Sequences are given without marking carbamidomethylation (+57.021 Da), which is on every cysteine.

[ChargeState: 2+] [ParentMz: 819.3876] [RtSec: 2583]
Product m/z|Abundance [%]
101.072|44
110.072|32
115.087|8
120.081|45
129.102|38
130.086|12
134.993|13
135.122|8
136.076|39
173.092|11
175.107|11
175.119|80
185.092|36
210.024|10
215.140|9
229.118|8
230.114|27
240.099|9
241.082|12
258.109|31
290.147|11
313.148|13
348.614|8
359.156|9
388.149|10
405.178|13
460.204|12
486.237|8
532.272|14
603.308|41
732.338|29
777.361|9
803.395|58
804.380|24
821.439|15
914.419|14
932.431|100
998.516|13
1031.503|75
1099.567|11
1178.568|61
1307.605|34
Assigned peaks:
y1: 175.12
y2: 290.15
y4: 532.27
y5: 603.31
y6: 732.34
y7: 803.40
y8: 932.43
y9: 1031.50
y10: 1178.57
y11: 1307.61
b4: 460.20
y8-H2O: 914.42
b2-H2O: 185.09
b3-H2O: 313.15
a2: 175.11
internal VE: 229.12
internal TQ: 230.11
internal QE-H2O: 240.10
internal QE: 258.11
internal TQE: 359.16
internal QEF: 405.18
imm Q: 101.07
imm F: 120.08
Ranked matches: {"TTQEFVEAEAIEDR": 0.99}
Modified residues: none | Molecular formula: C69H108N18O28 | Error: +1.6 ppm | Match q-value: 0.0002 | Protein match: SAFB-like transcription modulator (Sltm, Q8CH25) | Taxon: Mus musculus | Neutral mass: 1636.761 Da | Order not shown by the fragments: T1-Q3, I11-E12

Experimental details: In terms of species, the sample is from Mus musculus. Sample details: material: embryonic stem cells; silac mix: Tet1 FLAG IP (light) vs empty vector IP (heavy). The enzyme used for digestion was trypsin. The measurements used LTQ Orbitrap Velos as the mass spectrometer and HCD for fragmentation.